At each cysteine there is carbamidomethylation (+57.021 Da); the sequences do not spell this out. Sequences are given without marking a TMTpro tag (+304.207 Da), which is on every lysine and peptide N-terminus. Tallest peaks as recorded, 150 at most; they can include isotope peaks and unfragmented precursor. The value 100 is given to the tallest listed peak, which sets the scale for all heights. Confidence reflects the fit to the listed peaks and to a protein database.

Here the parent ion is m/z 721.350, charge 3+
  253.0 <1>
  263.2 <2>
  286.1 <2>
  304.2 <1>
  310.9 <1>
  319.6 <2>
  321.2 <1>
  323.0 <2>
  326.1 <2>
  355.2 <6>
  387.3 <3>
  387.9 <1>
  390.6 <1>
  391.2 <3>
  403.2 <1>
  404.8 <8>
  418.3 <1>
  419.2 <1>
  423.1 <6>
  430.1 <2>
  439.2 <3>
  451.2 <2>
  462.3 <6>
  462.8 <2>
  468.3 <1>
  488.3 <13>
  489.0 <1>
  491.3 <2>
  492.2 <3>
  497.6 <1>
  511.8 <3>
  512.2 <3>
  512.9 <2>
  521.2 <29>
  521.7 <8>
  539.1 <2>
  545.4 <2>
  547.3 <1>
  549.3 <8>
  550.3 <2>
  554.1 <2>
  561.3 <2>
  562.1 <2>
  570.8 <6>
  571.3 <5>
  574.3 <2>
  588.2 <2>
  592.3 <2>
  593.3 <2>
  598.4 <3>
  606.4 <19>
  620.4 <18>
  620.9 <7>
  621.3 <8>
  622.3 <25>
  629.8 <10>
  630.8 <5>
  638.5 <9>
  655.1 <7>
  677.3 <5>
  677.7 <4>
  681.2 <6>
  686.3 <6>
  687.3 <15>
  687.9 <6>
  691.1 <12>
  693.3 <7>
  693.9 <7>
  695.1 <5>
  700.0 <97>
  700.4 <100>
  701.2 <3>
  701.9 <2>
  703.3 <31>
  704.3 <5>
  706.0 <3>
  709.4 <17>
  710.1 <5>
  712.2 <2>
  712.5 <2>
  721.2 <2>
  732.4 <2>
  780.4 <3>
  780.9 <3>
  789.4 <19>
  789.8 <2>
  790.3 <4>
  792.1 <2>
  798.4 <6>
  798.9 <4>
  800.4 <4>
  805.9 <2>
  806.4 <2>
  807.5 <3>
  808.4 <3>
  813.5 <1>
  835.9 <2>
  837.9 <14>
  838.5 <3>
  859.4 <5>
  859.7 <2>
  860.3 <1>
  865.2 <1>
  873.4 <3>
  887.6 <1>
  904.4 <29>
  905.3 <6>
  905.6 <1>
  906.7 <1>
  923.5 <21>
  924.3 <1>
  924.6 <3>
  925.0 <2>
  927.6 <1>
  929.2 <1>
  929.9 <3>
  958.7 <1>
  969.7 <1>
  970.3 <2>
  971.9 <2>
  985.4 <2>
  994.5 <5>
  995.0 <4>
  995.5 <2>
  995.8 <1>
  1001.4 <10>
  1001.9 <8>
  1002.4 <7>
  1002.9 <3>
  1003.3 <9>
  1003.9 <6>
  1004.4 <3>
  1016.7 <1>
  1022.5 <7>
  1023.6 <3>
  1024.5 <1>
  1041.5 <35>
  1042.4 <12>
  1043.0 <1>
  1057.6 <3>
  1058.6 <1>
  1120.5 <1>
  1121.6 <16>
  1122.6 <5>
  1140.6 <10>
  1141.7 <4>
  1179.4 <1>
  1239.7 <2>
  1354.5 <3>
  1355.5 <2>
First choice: EGM[+15.9949]AVDVVHDGEDALER - confident, 99%
PTMs: oxidation on M3 | Chemical formula: C83[13C]7H145N23[15N]2O34S | Theoretical neutral mass: 2161.0282 Da | Share of listed intensity explained: 32% | Bonds covered: 11 of 16 | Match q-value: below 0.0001 | Taxon: Streptomyces formicae | Precursor neutral mass: 2161.028 Da | Order taken from the database: E1-G2, M3-A4, E12-D13, L15-R17
Annotation: 404.8 is b_5++, 488.3 is y_4, 491.3 is b_2, 521.2 is y_9++, 570.8 is y_10++, 620.4 is y_11++ or b_3-H2O, 629.8 is b_9++, 687.3 is b_10++, 709.4 is b_4, 732.4 is y_6, 789.4 is y_7, 837.9 is b_13++, 873.4 is b_14++, 904.4 is y_8, 905.3 is y_8 M+1, 923.5 is b_6, 1022.5 is b_7, 1023.6 is b_7 M+1, 1041.5 is y_9, 1042.4 is y_9 M+1, 1121.6 is b_8, 1122.6 is b_8 M+1, 1140.6 is y_10, 1141.7 is y_10 M+1

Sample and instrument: Taxonomy: Streptomyces formicae. Sample conditions: material: whole-cell biomass; medium: SFM agar; time: 5 days growth. Protease used: trypsin. Setup: Orbitrap Eclipse, CID. MS2 resolution: low (0.5 m/z tolerance).